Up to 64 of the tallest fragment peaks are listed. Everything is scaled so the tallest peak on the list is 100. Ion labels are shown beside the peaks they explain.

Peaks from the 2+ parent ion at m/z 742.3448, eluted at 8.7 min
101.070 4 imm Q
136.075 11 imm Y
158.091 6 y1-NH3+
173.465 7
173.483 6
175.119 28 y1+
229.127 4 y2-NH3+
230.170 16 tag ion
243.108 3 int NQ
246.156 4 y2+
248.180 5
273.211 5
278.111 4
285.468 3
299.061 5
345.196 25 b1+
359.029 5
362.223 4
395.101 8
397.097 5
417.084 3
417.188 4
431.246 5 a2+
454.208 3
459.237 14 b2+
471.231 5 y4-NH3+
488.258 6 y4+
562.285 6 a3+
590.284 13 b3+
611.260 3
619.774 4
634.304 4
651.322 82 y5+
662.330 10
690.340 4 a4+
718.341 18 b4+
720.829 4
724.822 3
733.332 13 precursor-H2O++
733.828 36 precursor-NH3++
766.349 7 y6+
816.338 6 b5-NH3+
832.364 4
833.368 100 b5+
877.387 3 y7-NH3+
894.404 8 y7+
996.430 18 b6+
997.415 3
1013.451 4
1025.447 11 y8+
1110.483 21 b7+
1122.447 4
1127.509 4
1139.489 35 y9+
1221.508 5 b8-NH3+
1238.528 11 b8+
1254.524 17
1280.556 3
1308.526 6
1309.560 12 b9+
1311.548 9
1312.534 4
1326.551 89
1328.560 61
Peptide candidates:
#1 [+229.1629]-DNMQDYNQAR (confidence 99%)
Modified residues: a TMT 6/10/11-plex tag on the N-terminus | Formula: C57[13C]4H95N18[15N]O22S | Calculated mass: 1482.6724 Da | Mass error: +1.8 ppm | Intensity explained: 64% | Backbone bonds with an ion: 9 of 9 | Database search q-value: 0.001 | Protein: protein disulfide-isomerase (CHLRE_01g033550v5, A8HQT1) | Location: 125-134 | Species: Chlamydomonas reinhardtii | Observed mass: 1482.675 Da | Stretches of unproven order: none

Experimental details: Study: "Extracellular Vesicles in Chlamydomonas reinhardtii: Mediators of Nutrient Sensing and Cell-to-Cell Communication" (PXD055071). The sample under study is from Chlamydomonas reinhardtii. The sample: material: extracellular vesicles from culture medium. The digestion used trypsin. The mass spectrometer used was Orbitrap Fusion, with HCD as the fragmentation method.